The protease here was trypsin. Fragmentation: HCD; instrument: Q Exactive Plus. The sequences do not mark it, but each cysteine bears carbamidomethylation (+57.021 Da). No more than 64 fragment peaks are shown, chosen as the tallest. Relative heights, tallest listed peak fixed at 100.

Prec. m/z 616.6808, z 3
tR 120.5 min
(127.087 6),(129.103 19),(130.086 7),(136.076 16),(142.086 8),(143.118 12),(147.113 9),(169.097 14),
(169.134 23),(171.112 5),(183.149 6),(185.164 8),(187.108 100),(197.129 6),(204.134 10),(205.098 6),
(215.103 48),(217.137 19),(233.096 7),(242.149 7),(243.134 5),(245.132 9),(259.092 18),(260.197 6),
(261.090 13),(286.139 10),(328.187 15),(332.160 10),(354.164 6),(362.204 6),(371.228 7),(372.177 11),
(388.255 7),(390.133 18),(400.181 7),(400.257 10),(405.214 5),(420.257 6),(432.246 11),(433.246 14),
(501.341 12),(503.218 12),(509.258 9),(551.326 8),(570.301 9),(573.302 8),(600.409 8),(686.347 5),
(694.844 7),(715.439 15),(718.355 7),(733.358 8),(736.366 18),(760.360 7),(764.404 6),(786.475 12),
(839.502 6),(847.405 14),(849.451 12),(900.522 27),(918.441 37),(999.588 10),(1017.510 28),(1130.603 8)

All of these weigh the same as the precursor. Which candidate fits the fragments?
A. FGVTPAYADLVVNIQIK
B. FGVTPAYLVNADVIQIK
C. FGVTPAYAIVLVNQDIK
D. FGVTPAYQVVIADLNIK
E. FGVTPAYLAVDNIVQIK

Candidate B.

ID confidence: 99%
Labelled peaks:
y1: 147.113
y2: 260.197
y3: 388.255
y4: 501.341
y5: 600.409
y6: 715.439
y7: 786.475
y8: 900.522
y9: 999.588
b2: 205.098
b4: 405.214
b6: 573.302
b7: 736.366
b8: 849.451
y1-H2O: 129.103
y1-NH3: 130.086
y3-NH3: 371.228
b7-H2O: 718.355
internal-ADV: 286.139
internal-PAY: 332.160
internal-VNAD: 400.181
imm. Y: 136.076
Another precursor seems to contribute: DVLMEEIVANYHANTK [z=3] - b2 215.103, b3 328.187, y3 362.204, y5 570.301, y7 847.405, y8 918.441, y9 1017.510, y10 1130.603